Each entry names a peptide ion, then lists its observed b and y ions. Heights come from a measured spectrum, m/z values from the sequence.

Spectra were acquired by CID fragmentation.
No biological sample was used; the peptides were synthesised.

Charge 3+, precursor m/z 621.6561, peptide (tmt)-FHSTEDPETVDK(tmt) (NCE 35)
<pre>
295.689=0.010 = y3 2+
301.168=0.020 = b3 2+
346.213=0.020 = y4 2+
351.692=0.020 = b4 2+
376.276=0.270 = y1
377.239=0.100 = b1
410.734=0.010 = y5 2+
416.214=0.060 = b5 2+
459.261=0.440 = y6 2+
473.727=1.000 = b6 2+
491.303=0.900 = y2
514.298=0.080 = b2
516.774=0.070 = y7 2+
522.253=0.110 = b7 2+
581.295=0.020 = y8 2+
586.775=0.660 = b8 2+
590.371=0.530 = y3
601.330=0.210 = b3
631.819=0.010 = y9 2+
637.299=0.280 = b9 2+
675.335=0.020 = y10 2+
686.833=0.190 = b10 2+
691.419=0.390 = y4
702.377=0.030 = b4
744.346=0.240 = b11 2+
820.461=0.090 = y5
831.420=0.110 = b5
917.514=0.230 = y6
946.447=0.650 = b6
1032.541=0.020 = y7
1172.542=0.020 = b8
</pre>

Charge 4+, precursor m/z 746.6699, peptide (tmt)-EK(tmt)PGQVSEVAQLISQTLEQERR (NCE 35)
<pre>
294.664=0.045 = y4 2+
331.220=0.121 = y2
359.213=0.182 = b1
407.265=0.015 = b3 2+
435.776=0.061 = b4 2+
499.805=0.333 = b5 2+
500.942=0.045 = y12 3+
530.281=0.015 = y8 2+
549.340=0.258 = b6 2+
573.797=0.061 = y9 2+
588.321=0.030 = y4
592.856=0.136 = b7 2+
630.339=0.045 = y10 2+
657.377=0.515 = b8 2+
686.881=0.061 = y11 2+
706.911=0.545 = b9 2+
716.471=0.061 = b2
717.364=0.061 = y5
724.385=0.045 = y19 3+
750.910=0.015 = y12 2+
786.429=0.197 = y13 2+
806.459=0.758 = b11 2+
813.523=0.045 = b3
830.448=0.015 = y6
835.963=0.151 = y14 2+
863.001=0.348 = b12 2+
870.545=0.076 = b4
875.822=0.273 = y21 3+
900.484=0.076 = y15 2+
919.543=0.121 = b13 2+
931.496=0.076 = y7
937.187=0.333 = b21 3+
944.000=1.000 = y16 2+
963.059=0.045 = b14 2+
993.534=0.197 = y17 2+
1027.088=0.030 = b15 2+
1057.564=0.045 = y18 2+
1059.554=0.030 = y8
1077.612=0.015 = b16 2+
1086.074=0.061 = y19 2+
1134.601=0.348 = y20 2+
1146.586=0.030 = y9
1198.676=0.136 = b18 2+
1262.705=0.030 = b19 2+
1327.226=0.106 = b20 2+
1412.815=0.015 = b9
1483.852=0.030 = b10
</pre>

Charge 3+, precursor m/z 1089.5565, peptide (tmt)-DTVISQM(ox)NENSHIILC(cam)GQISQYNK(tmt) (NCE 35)
<pre>
345.197=0.125 = b1
376.276=0.200 = y1
446.245=0.075 = b2
490.319=0.150 = y2
491.282=0.025 = y6 2+
545.313=0.225 = b3
653.382=0.275 = y3
658.397=0.375 = b4
720.379=0.025 = y10 2+
745.429=0.125 = b5
776.921=0.025 = y11 2+
781.441=0.225 = y4
801.375=0.800 = b12 2+
833.463=0.025 = y12 2+
857.917=0.650 = b13 2+
868.473=1.000 = y5
873.488=0.200 = b6
901.993=0.150 = y13 2+
914.459=1.000 = b14 2+
945.509=0.100 = y14 2+
971.001=0.400 = b15 2+
981.557=0.450 = y6
1002.530=0.075 = y15 2+
1020.523=0.100 = b7
1051.016=0.250 = b16 2+
1067.052=0.075 = y16 2+
1109.615=0.125 = y7
1124.073=0.050 = y17 2+
1134.566=0.100 = b8
1143.556=0.550 = b18 2+
1166.637=0.650 = y8
1197.591=0.050 = y18 2+
1200.099=0.300 = b19 2+
1243.615=0.100 = b20 2+
1261.620=0.050 = y19 2+
1263.609=0.150 = b9
1305.136=0.125 = y20 2+
1307.644=0.225 = b21 2+
1326.667=0.825 = y9
1361.678=0.100 = y21 2+
1377.652=0.150 = b10
1389.175=0.175 = b22 2+
1439.751=0.750 = y10
1446.197=0.125 = b23 2+
1461.736=0.200 = y23 2+
1464.684=0.150 = b11
1552.835=0.700 = y11
1601.743=0.050 = b12
1665.920=0.150 = y12
1714.827=0.050 = b13
1802.979=0.050 = y13
1827.911=0.025 = b14
</pre>

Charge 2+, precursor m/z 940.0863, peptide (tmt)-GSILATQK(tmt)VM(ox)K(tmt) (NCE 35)
<pre>
287.192=0.060 = b1
374.224=0.200 = b2
376.276=0.340 = y1
487.308=0.760 = b3
523.311=0.420 = y2
554.352=0.070 = y5 2+
600.392=0.970 = b4
604.875=0.060 = y6 2+
622.380=0.160 = y3
629.400=0.220 = b8 2+
640.394=0.110 = y7 2+
671.429=1.000 = b5
678.934=0.340 = b9 2+
696.936=0.370 = y8 2+
752.452=0.270 = b10 2+
753.478=0.370 = y9 2+
772.477=0.400 = b6
796.994=0.190 = y10 2+
900.535=0.610 = b7
979.637=0.300 = y4
1107.696=0.240 = y5
1208.744=0.860 = y6
1257.793=0.570 = b8
1279.781=0.830 = y7
1356.861=0.910 = b9
1392.865=0.370 = y8
1503.897=0.280 = b10
1505.949=0.030 = y9
</pre>

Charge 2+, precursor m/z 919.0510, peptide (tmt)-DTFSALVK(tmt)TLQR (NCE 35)
<pre>
303.178=0.010 = y2
345.197=0.130 = b1
416.262=0.040 = y3
446.245=0.060 = b2
487.321=0.020 = y6 2+
517.309=0.070 = y4
543.863=0.030 = y7 2+
579.382=0.020 = y8 2+
593.313=0.080 = b3
622.898=0.030 = y9 2+
660.900=0.070 = b8 2+
680.345=0.120 = b4
696.432=0.030 = y10 2+
711.424=0.090 = b9 2+
746.956=1.000 = y11 2+
751.382=0.160 = b5
767.966=0.110 = b10 2+
831.995=0.230 = b11 2+
864.466=0.180 = b6
874.567=0.250 = y5
963.535=0.110 = b7
973.636=0.150 = y6
1086.720=0.140 = y7
1157.757=0.120 = y8
1244.789=0.180 = y9
1320.793=0.070 = b8
1391.857=0.090 = y10
1421.840=0.020 = b9
1492.905=0.130 = y11
1534.925=0.020 = b10
1662.983=0.100 = b11
</pre>

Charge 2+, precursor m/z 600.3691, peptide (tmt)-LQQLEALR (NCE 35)
<pre>
175.119=0.110 = y1
288.203=0.030 = y2
343.254=0.330 = b1
359.240=0.640 = y3
471.313=0.310 = b2
488.283=0.110 = y4
712.456=0.310 = b4
729.425=0.160 = y6
841.498=1.000 = b5
857.484=0.530 = y7
912.535=0.580 = b6
1025.619=0.470 = b7
</pre>